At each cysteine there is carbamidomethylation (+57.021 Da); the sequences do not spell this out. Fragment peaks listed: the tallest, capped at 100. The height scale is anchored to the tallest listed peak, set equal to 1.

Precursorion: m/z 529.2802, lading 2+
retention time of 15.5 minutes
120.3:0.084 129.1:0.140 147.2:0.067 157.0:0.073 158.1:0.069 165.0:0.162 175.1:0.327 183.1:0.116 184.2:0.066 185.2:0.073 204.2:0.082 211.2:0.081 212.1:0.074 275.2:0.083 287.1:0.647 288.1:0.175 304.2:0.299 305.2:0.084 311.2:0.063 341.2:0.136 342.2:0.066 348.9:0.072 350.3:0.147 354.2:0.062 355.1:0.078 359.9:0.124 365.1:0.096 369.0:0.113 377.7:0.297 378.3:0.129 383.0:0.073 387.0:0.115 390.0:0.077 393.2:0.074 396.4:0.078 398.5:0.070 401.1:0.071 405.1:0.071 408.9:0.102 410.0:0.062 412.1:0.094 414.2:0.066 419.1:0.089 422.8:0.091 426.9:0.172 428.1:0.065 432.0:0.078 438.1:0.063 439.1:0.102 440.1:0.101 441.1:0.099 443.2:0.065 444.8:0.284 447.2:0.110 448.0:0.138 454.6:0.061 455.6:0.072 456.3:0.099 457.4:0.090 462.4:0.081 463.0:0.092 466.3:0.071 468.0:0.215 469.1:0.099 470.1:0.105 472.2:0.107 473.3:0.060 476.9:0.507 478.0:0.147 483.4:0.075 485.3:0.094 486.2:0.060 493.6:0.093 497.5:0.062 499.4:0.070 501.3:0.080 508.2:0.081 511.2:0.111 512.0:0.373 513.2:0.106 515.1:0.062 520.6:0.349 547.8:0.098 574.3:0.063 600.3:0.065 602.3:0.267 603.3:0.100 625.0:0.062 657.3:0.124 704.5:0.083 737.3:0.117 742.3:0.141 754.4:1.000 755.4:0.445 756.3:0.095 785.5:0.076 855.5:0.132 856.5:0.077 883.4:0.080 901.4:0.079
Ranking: {"FRPGSGPPSR": "high"}
Elemental formula: C46H72N16O13 | Monoisotopic mass: 1056.5465 Da | Error: -0.6 ppm | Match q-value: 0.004 | From protein: ATP-dependent RNA helicase DHX33 (DHX33, Q9H6R0) | Protein positions: 13-22 | Species: Homo sapiens | Observed mass: 1056.546 Da
Fragment matches:
  175.1 y_1 +R
  456.3 y_4 +PPS
  513.2 y_5 +G
  600.3 y_6 +S
  657.3 y_7 +G
  754.4 y_8 +P
  377.7 y_8²⁺
  304.2 b_2 +FR
  602.3 b_6
  883.4 b_9 +PPS
  157.0 y_1-H2O
  341.2 y_3-H2O
  438.1 y_4-H2O
  737.3 y_8-NH3
  287.1 b_2-NH3
  520.6 prec-H2O²⁺
  603.3 b_6 M+1
  755.4 y_8 M+1

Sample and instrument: Sample organism: Homo sapiens. Digestion was done with trypsin. Instrument used: Q Exactive HF. Fragmentation used: HCD. Fragment masses are of low resolution, good to about 0.5 m/z.